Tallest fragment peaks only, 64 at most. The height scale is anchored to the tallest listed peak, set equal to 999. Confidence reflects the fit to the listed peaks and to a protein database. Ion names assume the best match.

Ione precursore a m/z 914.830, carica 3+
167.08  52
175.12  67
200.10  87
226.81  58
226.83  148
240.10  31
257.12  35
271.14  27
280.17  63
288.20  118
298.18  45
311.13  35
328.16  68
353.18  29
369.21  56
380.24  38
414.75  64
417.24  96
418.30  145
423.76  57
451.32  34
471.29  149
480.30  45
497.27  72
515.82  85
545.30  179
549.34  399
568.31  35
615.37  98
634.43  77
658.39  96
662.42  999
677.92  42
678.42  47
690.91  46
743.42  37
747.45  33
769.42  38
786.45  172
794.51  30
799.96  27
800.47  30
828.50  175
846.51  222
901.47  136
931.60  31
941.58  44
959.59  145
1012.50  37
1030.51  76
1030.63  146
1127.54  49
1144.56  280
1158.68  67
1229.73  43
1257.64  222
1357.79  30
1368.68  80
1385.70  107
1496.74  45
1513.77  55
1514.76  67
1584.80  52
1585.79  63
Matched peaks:
y1	175.12
int(AQ)	200.10
int(QQ)	257.12
int(AQA)	271.14
int(IPS-H2O)	280.17
y2	288.20
int(IPS)	298.18
int(QAQ)	328.16
int(PSLA)	369.21
y3	417.24
b1	418.30
int(PSLAQ)	497.27
y4	545.30
b2	549.34
int(PSLAQA)	568.31
a3	634.43
y5	658.39
b3	662.42
y6-NH3	769.42
y6	786.45
b5-H2O	828.50
b5	846.51
y7	901.47
a6	931.60
b6-H2O	941.58
b6	959.59
y8-H2O	1012.50
y8	1030.51
b7	1030.63
y9	1144.56
b8	1158.68
b9	1229.73
y10	1257.64
b10	1357.79
y11-NH3	1368.68
y11	1385.70
y12-NH3	1496.74
y12	1513.77
y12 isotope	1514.76
y13	1584.80
y13 isotope	1585.79
Possible peptides:
- [TMTpro]-LMIPSLAQAQQLNEDQIQELR (high)
Molecular formula: C112[13C]7H201N31[15N]2O38S
Calculated monoisotopic mass: 2741.4707 Da
Matched intensity: 80%
Cleavages seen: 19 of 20
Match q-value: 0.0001
Precursor neutral mass: 2741.468 Da

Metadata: The proteins were cleaved with trypsin. Analysis was carried out on Orbitrap Fusion Lumos.